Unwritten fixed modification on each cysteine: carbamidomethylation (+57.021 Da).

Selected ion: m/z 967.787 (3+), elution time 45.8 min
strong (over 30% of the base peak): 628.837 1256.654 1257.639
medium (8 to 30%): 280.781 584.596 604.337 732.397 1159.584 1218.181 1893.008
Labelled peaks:
628.837 y10 2+
1256.654 y10
604.337 y4
732.397 y5
Candidate: LEDGQTADGQTEEAAEPGEQLQTQK[Lactyl]R [40%]

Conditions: Biological source: Homo sapiens. Sample details: strain: HepG2; material: cells; health: hepatoblastoma; genotype: wild type; extract: lysine lactylation peptide enrichment (pan anti-Kla). Protease used: trypsin. Note that the data were acquired on Q Exactive HF with HCD fragmentation.